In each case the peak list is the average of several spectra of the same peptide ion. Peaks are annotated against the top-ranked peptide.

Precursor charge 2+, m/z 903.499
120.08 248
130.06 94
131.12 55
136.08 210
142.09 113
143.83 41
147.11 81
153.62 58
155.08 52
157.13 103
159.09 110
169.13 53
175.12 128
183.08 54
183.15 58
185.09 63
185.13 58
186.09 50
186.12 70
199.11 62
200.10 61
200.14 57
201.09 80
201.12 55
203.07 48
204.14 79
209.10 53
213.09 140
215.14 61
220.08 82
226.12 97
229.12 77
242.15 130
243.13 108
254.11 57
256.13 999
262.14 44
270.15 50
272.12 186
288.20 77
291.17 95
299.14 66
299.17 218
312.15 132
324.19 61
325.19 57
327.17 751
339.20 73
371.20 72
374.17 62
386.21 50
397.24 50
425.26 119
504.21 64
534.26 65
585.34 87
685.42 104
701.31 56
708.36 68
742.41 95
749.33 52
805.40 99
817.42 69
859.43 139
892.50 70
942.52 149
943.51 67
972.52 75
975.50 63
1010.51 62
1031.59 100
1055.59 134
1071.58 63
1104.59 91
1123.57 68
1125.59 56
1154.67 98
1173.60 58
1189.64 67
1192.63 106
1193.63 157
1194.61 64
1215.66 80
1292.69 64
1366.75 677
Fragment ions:
mz,ion
175.12,y1 +R
288.20,y2 +L
425.26,y3 +H
685.42,y5 +FI
942.52,y7 +EQ
1055.59,y8 +L
1154.67,y9 +V
1366.75,y11 +PD
142.09,b1 +[Formyl]-L
256.13,b2 +N
327.17,b3 +A
299.17,a3
157.13,int(AL-28)
185.09,int(PD-28)
185.13,int(AL)
186.09,int(NA)
213.09,int(PD)
215.14,int(LE-28)
243.13,int(LE)
312.15,int(PDV)
371.20,int(LEQ)
120.08,imm. F
943.51,y7 isotope
Putative peptide: [Formyl]-LNALPDVLEQFIHLR
Reliability: high, 99%
PTMs: formylation on the N-terminus; Elemental formula: C83H132N22O23; Calculated mass: 1804.9836 Da; Intensity explained: 50%; Backbone bonds with an ion: 11 of 14; Protein's organism: Escherichia coli; Order not fixed by the main ion series: P5-D6, E9-Q10, F11-I12

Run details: Sample organism: Escherichia coli. Acquired with HCD fragmentation.